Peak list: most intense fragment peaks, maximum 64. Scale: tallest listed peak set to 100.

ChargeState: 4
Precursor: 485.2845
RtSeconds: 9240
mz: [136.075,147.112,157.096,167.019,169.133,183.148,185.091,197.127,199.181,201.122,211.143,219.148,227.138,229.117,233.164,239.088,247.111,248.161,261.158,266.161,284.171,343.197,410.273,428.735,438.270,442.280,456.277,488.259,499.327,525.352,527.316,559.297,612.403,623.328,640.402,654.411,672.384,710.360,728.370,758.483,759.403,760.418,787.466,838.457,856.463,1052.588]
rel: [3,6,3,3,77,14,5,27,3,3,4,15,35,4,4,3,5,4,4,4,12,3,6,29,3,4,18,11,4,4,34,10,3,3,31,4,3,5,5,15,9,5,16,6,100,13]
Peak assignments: 147.112 = y1 +K, 499.327 = y5, 612.403 = y6 +L, 201.122 = b2 +TV, 856.463 = b8, 428.735 = b8(2+), 227.138 = y2-NH3, 410.273 = y4-H2O, 838.457 = b8-H2O
Peptide candidates:
* TVEGVKELIDEILAALPK | 0.90
Modifications: none
Elemental formula: C88H152N20O28
Calculated mass: 1937.1085 Da
Mass error: +0.2 ppm
Backbone bonds with an ion: 5 of 17
From protein: Immunoglobulin G-binding protein G (spg, P06654)
Position in protein: 208-225
Taxon: Streptococcus sp.
Precursor neutral mass: 1937.109 Da

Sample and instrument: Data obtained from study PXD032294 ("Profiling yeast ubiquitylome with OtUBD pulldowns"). This one is from Saccharomyces cerevisiae. Sample conditions: material: whole cell lysate, affinity pulldown eluate; medium: YPD; time: mid-exponential phase. The protease here was trypsin. The instrument in this experiment was Q Exactive.